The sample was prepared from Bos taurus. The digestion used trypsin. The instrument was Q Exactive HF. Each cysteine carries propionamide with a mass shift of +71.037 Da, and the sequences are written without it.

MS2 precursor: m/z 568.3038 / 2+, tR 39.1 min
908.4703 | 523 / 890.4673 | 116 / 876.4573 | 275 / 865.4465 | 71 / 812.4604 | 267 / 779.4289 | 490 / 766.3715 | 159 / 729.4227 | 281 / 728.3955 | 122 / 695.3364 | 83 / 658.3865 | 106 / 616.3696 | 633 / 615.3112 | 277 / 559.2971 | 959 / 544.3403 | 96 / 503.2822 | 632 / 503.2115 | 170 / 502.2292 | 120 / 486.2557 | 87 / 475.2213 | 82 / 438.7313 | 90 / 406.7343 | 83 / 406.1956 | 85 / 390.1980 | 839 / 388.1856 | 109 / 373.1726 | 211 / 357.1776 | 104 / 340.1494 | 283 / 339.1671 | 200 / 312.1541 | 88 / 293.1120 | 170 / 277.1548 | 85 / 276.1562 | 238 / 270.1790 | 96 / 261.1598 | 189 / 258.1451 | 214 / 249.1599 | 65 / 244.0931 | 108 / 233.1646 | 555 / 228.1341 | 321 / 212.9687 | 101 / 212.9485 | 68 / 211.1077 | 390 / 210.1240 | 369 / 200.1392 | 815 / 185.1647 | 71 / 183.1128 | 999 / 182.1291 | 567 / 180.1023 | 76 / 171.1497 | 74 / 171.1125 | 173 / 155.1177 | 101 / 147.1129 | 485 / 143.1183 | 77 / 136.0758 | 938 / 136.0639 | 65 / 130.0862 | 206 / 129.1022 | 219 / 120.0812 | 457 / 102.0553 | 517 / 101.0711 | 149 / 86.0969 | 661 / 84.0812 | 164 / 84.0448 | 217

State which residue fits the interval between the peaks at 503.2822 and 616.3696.
It works out to 113.0874, which fits leucine or isoleucine (L/I) (residue mass 113.0841).

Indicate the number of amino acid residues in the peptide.
Number of residues: 9.

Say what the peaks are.
p-H2O++ (559.2971), Imm-Y (136.0758), y3 (390.1980), a2 (200.1392), Imm-L/I (86.0969), y5 (616.3696), y4 (503.2822), y7 (908.4703), Imm-E (102.0553), y6 (779.4289), y1 (147.1129), b2-NH3 (211.1077), b2-H2O (210.1240), b2 (228.1341), b3-NH3 (340.1494), b5-H2O (615.3112), y2 (276.1562), y1-H2O (129.1022), Imm-E-H2O (84.0448), y2-H2O (258.1451), y3-NH3 (373.1726), y1-NH3 (130.0862), b3-H2O (339.1671), b4-NH3 (503.2115), int. EY (293.1120), Imm-K-NH3 (84.0812), a1 (101.0711), b6-H2O (728.3955), b4-H2O (502.2292), y7-H2O (890.4673), int. EYL-H2O (388.1856), int. NE (244.0931), b3 (357.1776), y4-NH3 (486.2557), int. EYL (406.1956), int. YL (277.1548), int. YL-CO (249.1599)

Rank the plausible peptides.
- QVEYLINEK, probability 99%

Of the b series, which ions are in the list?
b2 and b3.

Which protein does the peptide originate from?
Aspartate aminotransferase, cytoplasmic (GOT1, P33097), residues 370 to 378.